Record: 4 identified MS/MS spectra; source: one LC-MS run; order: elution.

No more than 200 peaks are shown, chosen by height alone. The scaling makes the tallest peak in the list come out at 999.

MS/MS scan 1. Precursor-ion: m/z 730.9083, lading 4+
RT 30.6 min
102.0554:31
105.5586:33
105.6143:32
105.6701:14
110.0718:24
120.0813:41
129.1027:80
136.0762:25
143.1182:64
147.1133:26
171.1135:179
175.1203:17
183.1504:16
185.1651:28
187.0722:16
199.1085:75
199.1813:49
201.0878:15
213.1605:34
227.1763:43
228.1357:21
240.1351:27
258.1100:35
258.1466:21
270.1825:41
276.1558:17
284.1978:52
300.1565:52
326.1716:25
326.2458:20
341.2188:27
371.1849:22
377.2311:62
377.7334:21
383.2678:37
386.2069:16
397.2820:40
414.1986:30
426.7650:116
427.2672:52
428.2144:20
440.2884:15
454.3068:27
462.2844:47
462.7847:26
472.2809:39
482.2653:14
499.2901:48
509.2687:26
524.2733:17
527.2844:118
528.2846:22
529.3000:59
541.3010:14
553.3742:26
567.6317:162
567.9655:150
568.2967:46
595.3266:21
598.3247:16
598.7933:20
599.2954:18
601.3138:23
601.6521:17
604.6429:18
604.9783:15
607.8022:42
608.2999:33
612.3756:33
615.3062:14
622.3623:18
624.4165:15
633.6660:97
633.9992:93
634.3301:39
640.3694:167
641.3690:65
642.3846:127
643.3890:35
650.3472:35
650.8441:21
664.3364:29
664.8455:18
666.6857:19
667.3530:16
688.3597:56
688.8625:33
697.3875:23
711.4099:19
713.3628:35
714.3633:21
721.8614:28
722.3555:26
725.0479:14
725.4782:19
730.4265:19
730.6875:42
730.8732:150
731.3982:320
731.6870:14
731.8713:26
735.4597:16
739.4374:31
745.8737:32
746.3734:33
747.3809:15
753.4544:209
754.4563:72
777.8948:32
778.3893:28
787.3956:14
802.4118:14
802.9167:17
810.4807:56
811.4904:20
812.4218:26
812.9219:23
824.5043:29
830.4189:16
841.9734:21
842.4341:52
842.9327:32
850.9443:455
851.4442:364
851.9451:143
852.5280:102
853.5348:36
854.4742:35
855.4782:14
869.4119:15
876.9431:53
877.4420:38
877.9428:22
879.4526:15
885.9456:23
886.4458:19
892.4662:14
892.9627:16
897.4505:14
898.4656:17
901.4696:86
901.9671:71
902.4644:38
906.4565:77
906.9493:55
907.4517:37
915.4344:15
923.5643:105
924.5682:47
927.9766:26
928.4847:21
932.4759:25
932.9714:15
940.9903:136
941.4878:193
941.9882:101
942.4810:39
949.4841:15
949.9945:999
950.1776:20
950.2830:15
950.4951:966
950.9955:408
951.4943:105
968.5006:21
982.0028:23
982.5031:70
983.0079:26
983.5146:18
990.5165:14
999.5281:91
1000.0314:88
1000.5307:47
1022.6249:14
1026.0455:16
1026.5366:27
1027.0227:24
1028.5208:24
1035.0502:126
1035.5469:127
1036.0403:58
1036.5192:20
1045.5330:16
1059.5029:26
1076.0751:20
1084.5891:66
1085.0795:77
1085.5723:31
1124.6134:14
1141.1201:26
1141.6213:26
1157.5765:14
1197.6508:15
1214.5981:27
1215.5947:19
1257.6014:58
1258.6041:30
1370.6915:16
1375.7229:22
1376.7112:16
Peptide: LGEAGVIIVAVPTPIDNHRNPDLGPVEK
How sure: very strong
Chemical formula: C130H214N36O40
Monoisotopic mass: 2919.5818 Da
Precursor mass error: +7.6 ppm
Cleavages seen: 21 of 27
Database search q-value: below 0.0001
Neutral mass: 2919.604 Da
Identified fragments: y17(2+) 949.9945 | y17(2+) isotope 950.4951 | y15(2+) 850.9443 | y17(2+) 2nd isotope 950.9955 | y15(2+) isotope 851.4442 | b8 753.4544 | y17-NH3(2+) 941.4878 | b2 171.1135 | b7 640.3694 | y15(3+) 567.6317 | y15(3+) isotope 567.9655 | y15(2+) 2nd isotope 851.9451 | y17-H2O(2+) 940.9903 | y19(2+) isotope 1035.5469 | y6 642.3846 | y19(2+) 1035.0502 | b6 527.2844 | y17(2+) 3rd isotope 951.4943 | b10 923.5643 | b9 852.5280 | y17-NH3(2+) isotope 941.9882 | y17(3+) 633.6660 | y17(3+) isotope 633.9992 | y18(2+) 999.5281 | y18(2+) isotope 1000.0314 | y16(2+) 901.4696 | y1-H2O 129.1027 | int PT 199.1085 | b8 isotope 754.4563 | y16(2+) isotope 901.9671 | y20(2+) 1084.5891 | b7 isotope 641.3690 | a2 143.1182 | y5 529.3000 | y19(2+) 2nd isotope 1036.0403 | y12(2+) 688.3597 | y15-NH3(2+) 842.4341 | int IVA 284.1978 | b3 300.1565 | int II-CO 199.1813 | a6 499.2901 | y18(2+) 2nd isotope 1000.5307 | b10 isotope 924.5682 | y15(3+) 2nd isotope 568.2967 | int II 227.1763 | int GVI 270.1825 | int IIVA 397.2820 | y17(3+) 2nd isotope 634.3301 | y4 472.2809 | y16(2+) 2nd isotope 902.4644 | int GVII 383.2678 | b9 isotope 853.5348 | int GEA 258.1100 | y6 isotope 643.3890 | int VI 213.1605 | a7 612.3756 | y12(2+) isotope 688.8625 | y13(2+) isotope 746.3734 | y13(2+) 745.8737 | y15-NH3(2+) isotope 842.9327 | imm E 102.0554 | int VI-CO 185.1651 | y19-NH3(2+) 1026.5366 | int AGVI 341.2188 | y21(2+) isotope 1141.6213 | y1 147.1133 | y21(2+) 1141.1201 | b6-H2O 509.2687 | int PID 326.1716 | imm H 110.0718 | y16(3+) 601.3138 | b6 isotope 528.2846 | y12 1375.7229 | y9 968.5006 | int AGV 228.1357 | y2-H2O 258.1466 | b5 428.2144 | y20-NH3(2+) 1076.0751 | int VII 326.2458 | y18(3+) 666.6857 | b7-H2O 622.3623 | y14(2+) isotope 802.9167 | int PTPID 524.2733 | y2 276.1558 | y16(3+) isotope 601.6521 | y16-H2O(2+) isotope 892.9627 | y19-H2O(2+) 1026.0455 | int GE 187.0722 | int EA 201.0878 | y14(2+) 802.4118 | y16-H2O(2+) 892.4662 | y10 1124.6134 | y18-H2O(2+) 990.5165 | b11 1022.6249

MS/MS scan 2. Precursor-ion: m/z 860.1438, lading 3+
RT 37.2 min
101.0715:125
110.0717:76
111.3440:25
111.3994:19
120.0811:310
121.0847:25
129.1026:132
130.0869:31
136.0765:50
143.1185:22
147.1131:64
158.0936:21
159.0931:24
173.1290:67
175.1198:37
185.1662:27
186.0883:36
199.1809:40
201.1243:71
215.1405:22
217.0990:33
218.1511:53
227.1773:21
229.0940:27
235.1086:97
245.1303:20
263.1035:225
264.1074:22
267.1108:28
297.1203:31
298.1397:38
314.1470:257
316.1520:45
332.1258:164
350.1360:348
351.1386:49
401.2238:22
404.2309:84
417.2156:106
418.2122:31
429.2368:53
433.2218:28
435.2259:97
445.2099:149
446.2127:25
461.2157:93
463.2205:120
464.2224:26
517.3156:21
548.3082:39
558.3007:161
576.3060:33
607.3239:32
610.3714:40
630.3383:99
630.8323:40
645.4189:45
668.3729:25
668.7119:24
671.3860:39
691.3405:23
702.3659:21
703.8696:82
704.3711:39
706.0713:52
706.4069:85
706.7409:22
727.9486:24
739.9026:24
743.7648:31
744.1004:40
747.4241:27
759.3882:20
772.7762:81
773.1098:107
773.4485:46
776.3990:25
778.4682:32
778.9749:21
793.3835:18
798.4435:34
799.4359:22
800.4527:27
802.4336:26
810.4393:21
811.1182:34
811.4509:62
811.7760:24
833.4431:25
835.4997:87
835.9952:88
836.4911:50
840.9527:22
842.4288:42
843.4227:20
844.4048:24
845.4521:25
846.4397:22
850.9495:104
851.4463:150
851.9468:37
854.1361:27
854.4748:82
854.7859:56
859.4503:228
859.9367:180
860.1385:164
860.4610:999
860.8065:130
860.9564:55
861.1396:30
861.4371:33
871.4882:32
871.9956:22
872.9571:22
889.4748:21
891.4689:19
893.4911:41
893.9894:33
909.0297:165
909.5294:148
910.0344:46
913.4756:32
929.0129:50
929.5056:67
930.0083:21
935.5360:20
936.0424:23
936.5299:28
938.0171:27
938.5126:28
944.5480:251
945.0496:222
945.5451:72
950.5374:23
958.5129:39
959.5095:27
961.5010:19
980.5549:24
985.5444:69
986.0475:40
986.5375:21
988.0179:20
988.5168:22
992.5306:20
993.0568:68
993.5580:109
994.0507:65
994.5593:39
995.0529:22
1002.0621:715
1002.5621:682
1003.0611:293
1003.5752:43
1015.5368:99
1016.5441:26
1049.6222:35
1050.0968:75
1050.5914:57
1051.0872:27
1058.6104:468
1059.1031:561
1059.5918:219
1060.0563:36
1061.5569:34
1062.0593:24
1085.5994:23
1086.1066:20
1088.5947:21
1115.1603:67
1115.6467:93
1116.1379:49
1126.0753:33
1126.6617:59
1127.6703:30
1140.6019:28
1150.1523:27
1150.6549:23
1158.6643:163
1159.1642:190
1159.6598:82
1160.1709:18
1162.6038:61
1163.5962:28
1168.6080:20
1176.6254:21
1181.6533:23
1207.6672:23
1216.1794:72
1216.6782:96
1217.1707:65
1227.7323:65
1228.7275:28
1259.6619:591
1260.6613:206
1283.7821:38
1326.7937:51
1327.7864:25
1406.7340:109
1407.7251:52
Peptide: FDSLIDAFNTKVTPLRDKLWAK
How sure: very strong
Chemical formula: C120H188N30O33
Monoisotopic mass: 2577.3955 Da
Precursor mass error: +5.4 ppm
Cleavages seen: 16 of 21
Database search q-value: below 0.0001
Neutral mass: 2577.410 Da
Identified fragments: y17(2+) 1002.0621 | y17(2+) isotope 1002.5621 | y18(2+) isotope 1059.1031 | y18(2+) 1058.6104 | b3 350.1360 | imm F 120.0811 | y17(2+) 2nd isotope 1003.0611 | y16(2+) 944.5480 | b2 263.1035 | y16(2+) isotope 945.0496 | y20(2+) isotope 1159.1642 | y15(2+) 909.0297 | b3-H2O 332.1258 | precursor(3+) 860.1385 | y20(2+) 1158.6643 | b5-H2O 558.3007 | b4-H2O 445.2099 | y15(2+) isotope 909.5294 | y1-H2O 129.1026 | b4 463.2205 | y17-NH3(2+) 993.5580 | y20(3+) isotope 773.1098 | a2 235.1086 | a4 435.2259 | y21(2+) isotope 1216.6782 | y14(2+) isotope 835.9952 | y14(2+) 835.4997 | y3 404.2309 | precursor-NH3(3+) 854.4748 | y20(2+) 2nd isotope 1159.6598 | y20(3+) 772.7762 | y18-NH3(2+) 1050.0968 | y16(2+) 2nd isotope 945.5451 | y21(2+) 1216.1794 | y2-NH3 201.1243 | y17-H2O(2+) 993.0568 | y10 1227.7323 | y21(2+) 2nd isotope 1217.1707 | y1 147.1131 | y21(3+) isotope 811.4509 | y18-NH3(2+) isotope 1050.5914 | int DSLI 429.2368 | y2 218.1511 | y11 1326.7937 | y14(2+) 2nd isotope 836.4911 | b3 isotope 351.1386 | y20(3+) 2nd isotope 773.4485 | y15(2+) 2nd isotope 910.0344 | int DSL 316.1520 | int LI-CO 199.1809 | y19(3+) isotope 744.1004 | int PLRDK 610.3714 | b17-H2O(2+) 958.5129 | a5 548.3082 | int DSL-H2O 298.1397 | y21(3+) 811.1182 | b5 576.3060 | y13(2+) 778.4682 | y19(3+) 743.7648 | y1-NH3 130.0869 | y10 isotope 1228.7275 | y20-NH3(2+) 1150.1523 | y18-NH3(2+) 2nd isotope 1051.0872 | precursor-H2O(3+) 854.1361 | b4 isotope 464.2224 | imm F isotope 121.0847 | y11 isotope 1327.7864 | b4-H2O isotope 446.2127 | imm W 159.0931 | y12(2+) 727.9486 | y16-H2O(2+) isotope 936.0424 | b6 691.3405 | y20-NH3(2+) isotope 1150.6549 | b2 isotope 264.1074 | y4 517.3156 | y13(2+) isotope 778.9749 | int LI 227.1773 | y16-H2O(2+) 935.5360 | y20(2+) 3rd isotope 1160.1709

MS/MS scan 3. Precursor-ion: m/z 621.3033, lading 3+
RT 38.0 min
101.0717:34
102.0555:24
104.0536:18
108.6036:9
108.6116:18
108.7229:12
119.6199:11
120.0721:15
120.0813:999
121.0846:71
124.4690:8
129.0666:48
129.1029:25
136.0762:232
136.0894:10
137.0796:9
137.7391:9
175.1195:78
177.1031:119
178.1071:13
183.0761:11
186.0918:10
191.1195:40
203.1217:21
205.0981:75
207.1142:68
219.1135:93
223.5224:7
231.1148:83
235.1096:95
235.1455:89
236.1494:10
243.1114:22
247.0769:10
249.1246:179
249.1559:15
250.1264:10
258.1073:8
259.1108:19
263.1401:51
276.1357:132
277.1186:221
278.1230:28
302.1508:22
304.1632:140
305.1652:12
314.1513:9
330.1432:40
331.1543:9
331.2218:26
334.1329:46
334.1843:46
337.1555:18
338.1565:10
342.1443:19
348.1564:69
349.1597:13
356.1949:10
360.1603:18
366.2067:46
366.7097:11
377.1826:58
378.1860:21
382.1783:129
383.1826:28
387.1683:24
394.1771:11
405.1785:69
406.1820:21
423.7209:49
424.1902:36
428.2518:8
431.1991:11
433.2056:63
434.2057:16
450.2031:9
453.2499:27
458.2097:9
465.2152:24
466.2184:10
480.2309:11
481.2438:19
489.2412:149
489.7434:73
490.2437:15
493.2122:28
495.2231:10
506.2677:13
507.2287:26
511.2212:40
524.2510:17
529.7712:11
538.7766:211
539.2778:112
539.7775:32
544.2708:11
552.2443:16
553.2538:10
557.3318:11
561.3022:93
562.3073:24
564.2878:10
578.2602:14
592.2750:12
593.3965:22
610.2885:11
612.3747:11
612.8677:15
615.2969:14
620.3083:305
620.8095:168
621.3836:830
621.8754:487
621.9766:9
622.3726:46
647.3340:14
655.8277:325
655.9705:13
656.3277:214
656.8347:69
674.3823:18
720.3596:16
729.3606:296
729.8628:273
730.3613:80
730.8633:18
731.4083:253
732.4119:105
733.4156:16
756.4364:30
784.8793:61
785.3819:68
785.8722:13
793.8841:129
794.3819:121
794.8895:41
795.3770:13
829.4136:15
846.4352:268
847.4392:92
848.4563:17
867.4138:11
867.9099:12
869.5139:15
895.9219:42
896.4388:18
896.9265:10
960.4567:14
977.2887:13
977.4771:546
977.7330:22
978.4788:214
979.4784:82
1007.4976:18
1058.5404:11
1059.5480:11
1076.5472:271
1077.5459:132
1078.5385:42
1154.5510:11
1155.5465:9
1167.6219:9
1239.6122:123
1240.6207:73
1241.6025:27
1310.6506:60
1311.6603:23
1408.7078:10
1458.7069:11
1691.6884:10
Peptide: AGFEFAYVMDGLKEER
How sure: very strong
Chemical formula: C84H124N20O26S
Monoisotopic mass: 1860.8716 Da
Precursor mass error: +8.8 ppm
Cleavages seen: 15 of 15
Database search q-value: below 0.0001
Neutral mass: 1860.888 Da
Identified fragments: imm F 120.0813 | y8 977.4771 | y11(2+) 655.8277 | y12(2+) 729.3606 | y12(2+) isotope 729.8628 | y9 1076.5472 | y7 846.4352 | y6 731.4083 | imm Y 136.0762 | int FE 277.1186 | y8 isotope 978.4788 | y11(2+) isotope 656.3277 | y9(2+) 538.7766 | int FE-CO 249.1246 | y8(2+) 489.2412 | y2 304.1632 | b3 276.1357 | y9 isotope 1077.5459 | int FAY 382.1783 | y13(2+) 793.8841 | y10 1239.6122 | y13(2+) isotope 794.3819 | int GF-CO 177.1031 | y9(2+) isotope 539.2778 | y6 isotope 732.4119 | int AY 235.1096 | y4 561.3022 | int FA 219.1135 | y7 isotope 847.4392 | int YV-CO 235.1455 | y8 2nd isotope 979.4784 | y12(2+) 2nd isotope 730.3613 | y1 175.1195 | int GF 205.0981 | y8(2+) isotope 489.7434 | y10 isotope 1240.6207 | imm F isotope 121.0846 | b4 405.1785 | y11(2+) 2nd isotope 656.8347 | int EFA 348.1564 | int AY-CO 207.1142 | y13-H2O(2+) isotope 785.3819 | y3 433.2056 | y13-H2O(2+) 784.8793 | y11 1310.6506 | a4 377.1826 | int YV 263.1401 | y7(2+) 423.7209 | b2 129.0666 | y6(2+) 366.2067 | y15(2+) 895.9219 | y13(2+) 2nd isotope 794.8895 | int EFAY 511.2212 | int FA-CO 191.1195 | int FEF 424.1902 | a2 101.0717 | y9(2+) 2nd isotope 539.7775 | int FE isotope 278.1230 | int FAY isotope 383.1826 | b4-H2O 387.1683 | imm E 102.0555 | y4 isotope 562.3073 | int AYVM 465.2152 | y11 isotope 1311.6603 | a4 isotope 378.1860 | b4 isotope 406.1820 | int FAYV 481.2438 | int FE-H2O 259.1108 | y12(2+) 3rd isotope 730.8633 | y5 674.3823 | imm M 104.0536 | a5 524.2510 | y12-H2O(2+) 720.3596 | y6 2nd isotope 733.4156 | b5 552.2443 | y3 isotope 434.2057 | y7-NH3 829.4136 | y8(2+) 2nd isotope 490.2437 | y8-NH3 960.4567 | precursor-H2O(3+) 615.2969 | int GF-CO isotope 178.1071 | int EFA isotope 349.1597 | y14(2+) isotope 867.9099 | y2 isotope 305.1652 | y9-H2O(2+) 529.7712 | y6(2+) isotope 366.7097 | y14(2+) 867.4138 | y9-H2O isotope 1059.5480 | y4-NH3 544.2708 | y9-H2O 1058.5404 | int FE-CO isotope 250.1264 | int FEFA 495.2231 | int YV-CO isotope 236.1494 | int AYVM isotope 466.2184 | int MD 247.0769 | imm Y isotope 137.0796 | int GLKE 428.2518

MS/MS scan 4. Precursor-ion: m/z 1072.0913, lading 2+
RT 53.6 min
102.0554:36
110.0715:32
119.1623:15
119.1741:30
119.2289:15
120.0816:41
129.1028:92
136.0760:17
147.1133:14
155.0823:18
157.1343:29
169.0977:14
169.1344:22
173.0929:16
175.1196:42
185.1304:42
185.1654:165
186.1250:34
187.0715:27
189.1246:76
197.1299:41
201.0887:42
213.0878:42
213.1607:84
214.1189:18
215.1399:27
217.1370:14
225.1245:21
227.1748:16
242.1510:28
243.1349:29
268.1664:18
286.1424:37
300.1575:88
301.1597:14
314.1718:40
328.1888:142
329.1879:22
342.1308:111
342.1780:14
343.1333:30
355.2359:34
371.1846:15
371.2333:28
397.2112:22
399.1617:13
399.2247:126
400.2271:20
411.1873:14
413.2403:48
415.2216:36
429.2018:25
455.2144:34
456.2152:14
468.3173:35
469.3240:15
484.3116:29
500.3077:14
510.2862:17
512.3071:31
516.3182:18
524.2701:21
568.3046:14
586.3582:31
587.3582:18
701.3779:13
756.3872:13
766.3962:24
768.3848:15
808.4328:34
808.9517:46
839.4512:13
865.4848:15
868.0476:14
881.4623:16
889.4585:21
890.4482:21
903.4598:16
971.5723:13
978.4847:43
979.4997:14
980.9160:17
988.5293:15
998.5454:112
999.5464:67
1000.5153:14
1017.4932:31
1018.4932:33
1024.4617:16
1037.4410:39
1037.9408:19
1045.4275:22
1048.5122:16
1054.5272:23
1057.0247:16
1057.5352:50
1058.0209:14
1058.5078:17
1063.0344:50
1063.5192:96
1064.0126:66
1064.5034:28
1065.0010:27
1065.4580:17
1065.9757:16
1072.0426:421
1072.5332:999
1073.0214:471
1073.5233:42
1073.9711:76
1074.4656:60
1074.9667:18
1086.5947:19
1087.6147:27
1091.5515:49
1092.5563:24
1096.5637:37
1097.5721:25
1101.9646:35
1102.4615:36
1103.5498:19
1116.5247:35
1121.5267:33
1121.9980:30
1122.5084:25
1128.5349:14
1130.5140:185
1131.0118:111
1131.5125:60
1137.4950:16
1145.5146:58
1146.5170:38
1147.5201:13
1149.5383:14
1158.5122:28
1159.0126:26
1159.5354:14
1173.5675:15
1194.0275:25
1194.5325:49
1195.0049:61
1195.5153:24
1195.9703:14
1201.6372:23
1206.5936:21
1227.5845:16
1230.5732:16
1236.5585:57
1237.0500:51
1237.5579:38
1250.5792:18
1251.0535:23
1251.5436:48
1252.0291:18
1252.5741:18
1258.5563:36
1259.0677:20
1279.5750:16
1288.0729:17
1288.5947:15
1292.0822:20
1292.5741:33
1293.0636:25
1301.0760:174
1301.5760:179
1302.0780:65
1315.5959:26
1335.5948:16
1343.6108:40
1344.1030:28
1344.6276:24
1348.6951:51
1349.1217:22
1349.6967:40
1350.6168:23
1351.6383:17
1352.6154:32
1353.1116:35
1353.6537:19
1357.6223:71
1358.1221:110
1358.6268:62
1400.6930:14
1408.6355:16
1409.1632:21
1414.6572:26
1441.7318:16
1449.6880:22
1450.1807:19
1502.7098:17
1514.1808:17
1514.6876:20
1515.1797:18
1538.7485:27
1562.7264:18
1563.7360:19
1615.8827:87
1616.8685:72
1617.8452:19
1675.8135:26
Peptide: LATELPGIFDDATALVILDR
How sure: strong
Chemical formula: C97H159N23O31
Monoisotopic mass: 2142.1572 Da
Precursor mass error: +5.0 ppm
Cleavages seen: 8 of 19
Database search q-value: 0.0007
Neutral mass: 2142.168 Da
Identified fragments: y15 1615.8827 | y12 1348.6951 | b2 185.1304 | y1 175.1196 | imm F 120.0816 | y12 isotope 1349.6967 | imm E 102.0554 | b4 415.2216 | y15(2+) 808.4328 | a2 157.1343 | y11 1201.6372 | b4-H2O 397.2112 | y10 1086.5947 | b3-H2O 268.1664 | y4 516.3182 | b5-H2O 510.2862
Another precursor seems to contribute: AAVILISDGEANVGMDPVTAAK, 2+, precursor 1071.57. Ions: y1 147.1133 | b3 242.1510 | b4 355.2359 | b5 468.3173 | y6 586.3582 | b15 1441.7318

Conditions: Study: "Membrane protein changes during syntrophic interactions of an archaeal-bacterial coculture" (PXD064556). Species in the dataset: Nitratidesulfovibrio vulgaris str. Hildenborough and Methanococcus maripaludis S2. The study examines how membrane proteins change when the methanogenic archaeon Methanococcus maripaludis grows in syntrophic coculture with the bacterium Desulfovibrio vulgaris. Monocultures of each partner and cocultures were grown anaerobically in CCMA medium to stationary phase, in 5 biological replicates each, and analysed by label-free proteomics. Conditions of this sample: material: whole cells; medium: CCMA medium, anaerobic, 37 °C; time: stationary phase. Enzymatic digestion was performed using trypsin. Instrument and fragmentation method: Orbitrap Exploris 480, HCD.